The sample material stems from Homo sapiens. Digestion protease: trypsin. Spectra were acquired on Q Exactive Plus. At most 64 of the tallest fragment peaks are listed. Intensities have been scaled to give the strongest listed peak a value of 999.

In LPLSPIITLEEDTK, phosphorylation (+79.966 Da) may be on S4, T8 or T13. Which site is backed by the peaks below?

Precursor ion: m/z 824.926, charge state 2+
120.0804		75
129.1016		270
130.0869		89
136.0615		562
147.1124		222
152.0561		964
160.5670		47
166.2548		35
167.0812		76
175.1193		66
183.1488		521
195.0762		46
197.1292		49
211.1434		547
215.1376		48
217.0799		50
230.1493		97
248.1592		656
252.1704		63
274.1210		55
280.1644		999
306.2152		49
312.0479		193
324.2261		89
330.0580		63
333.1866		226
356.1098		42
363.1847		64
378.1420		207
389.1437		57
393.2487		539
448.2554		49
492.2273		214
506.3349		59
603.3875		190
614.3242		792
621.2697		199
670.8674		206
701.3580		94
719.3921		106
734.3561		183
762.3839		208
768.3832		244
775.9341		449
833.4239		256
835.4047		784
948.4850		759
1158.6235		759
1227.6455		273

When tested against y7 at 835.4047, y8 at 948.4850 and y10 at 1158.6235, the placement at S4 holds and the placement at T8 does not. Checked against y7 at 835.4047, y8 at 948.4850 and y10 at 1158.6235: S4 fits, no fit for T13. S4 is the modified position, so the peptide reads LPLS[+79.9663]PIITLEEDTK.

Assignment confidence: confident, 99%
Assigned peaks:
129.1016,y1-H2O
130.0869,y1-NH3
147.1124,y1
183.1488,a2
197.1292,int(IT-H2O)
211.1434,b2
215.1376,int(IT)
217.0799,int(DT)
230.1493,y2-H2O
248.1592,y2
306.2152,b3-H2O
324.2261,b3
363.1847,y3
378.1420,int(PLS[+79.9663])
393.2487,b4-H3PO4
492.2273,y4
603.3875,b6-H3PO4
614.3242,y11-H3PO4^2
621.2697,y5
670.8674,y12-H3PO4^2
701.3580,b6
719.3921,y13-H3PO4^2
734.3561,y6
768.3832,y13^2
775.9341,prec-H3PO4^2
835.4047,y7
948.4850,y8
1158.6235,y10
1227.6455,y11-H3PO4